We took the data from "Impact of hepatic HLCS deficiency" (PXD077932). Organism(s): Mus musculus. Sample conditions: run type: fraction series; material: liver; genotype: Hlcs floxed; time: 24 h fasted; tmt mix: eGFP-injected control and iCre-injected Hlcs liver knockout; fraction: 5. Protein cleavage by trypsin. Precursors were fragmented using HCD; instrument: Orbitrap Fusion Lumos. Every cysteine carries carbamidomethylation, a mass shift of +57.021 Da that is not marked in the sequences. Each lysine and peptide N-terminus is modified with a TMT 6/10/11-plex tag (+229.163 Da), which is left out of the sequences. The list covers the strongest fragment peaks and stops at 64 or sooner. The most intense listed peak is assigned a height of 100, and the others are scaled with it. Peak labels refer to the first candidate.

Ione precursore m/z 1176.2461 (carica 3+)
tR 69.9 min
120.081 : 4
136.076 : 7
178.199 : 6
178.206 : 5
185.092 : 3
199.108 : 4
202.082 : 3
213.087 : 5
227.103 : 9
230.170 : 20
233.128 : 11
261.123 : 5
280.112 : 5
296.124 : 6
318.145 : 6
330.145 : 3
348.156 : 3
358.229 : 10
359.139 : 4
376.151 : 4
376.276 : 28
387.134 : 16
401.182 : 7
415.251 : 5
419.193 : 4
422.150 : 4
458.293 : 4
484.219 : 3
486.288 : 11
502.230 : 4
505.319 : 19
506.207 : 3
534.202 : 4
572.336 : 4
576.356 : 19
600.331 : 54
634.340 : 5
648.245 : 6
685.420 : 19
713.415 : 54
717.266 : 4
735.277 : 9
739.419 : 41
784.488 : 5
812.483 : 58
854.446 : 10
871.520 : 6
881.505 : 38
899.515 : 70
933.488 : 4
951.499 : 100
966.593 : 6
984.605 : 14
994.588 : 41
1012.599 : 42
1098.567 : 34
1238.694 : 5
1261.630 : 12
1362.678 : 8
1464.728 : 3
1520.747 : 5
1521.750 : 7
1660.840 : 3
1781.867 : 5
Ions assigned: 376.276 is y1 +K; 505.319 is y2 +E; 576.356 is y3 +A; 739.419 is y4 +Y; 854.446 is y5 +D; 951.499 is y6 +P; 1098.567 is y7 +F; 1261.630 is y8 +Y; 1362.678 is y9 +T; 1520.747 is y11 +GT; 358.229 is b1 +Q; 415.251 is b2 +G; 486.288 is b3 +A; 600.331 is b4 +N; 713.415 is b5 +I; 812.483 is b6 +V; 899.515 is b7 +S; 1012.599 is b8 +L; 1238.694 is b10 +PE; 933.488 is y6-H2O; 881.505 is b7-H2O; 994.588 is b8-H2O; 458.293 is a3; 572.336 is a4; 685.420 is a5; 784.488 is a6; 871.520 is a7; 984.605 is a8; 185.092 is int. SP; 199.108 is int. PE-CO; 202.082 is int. NS; 213.087 is int. PD; 227.103 is int. PE; 233.128 is int. PY-CO; 261.123 is int. PY; 318.145 is int. PYG; 330.145 is int. SPY-H2O; 348.156 is int. SPY; 376.151 is int. PDY; 387.134 is int. PEC; 419.193 is int. PYGT; 422.150 is int. CFN; 534.202 is int. PECF; 648.245 is int. PECFN; 735.277 is int. PECFNS; 120.081 is F immonium; 136.076 is Y immonium; 230.170 is tag ion; 1521.750 is y11 iso1
Possible peptides:
* QGANIVSLPECFNSPYGTTYFPDYAEK (0.99)
PTMs: only the fixed ones
Elemental formula: C155[13C]8H238N34[15N]2O49S
Calculated monoisotopic mass: 3525.7168 Da
Matched intensity: 93%
Protein: Omega-amidase NIT2 (Nit2, Q9JHW2)
Position in protein: 34-60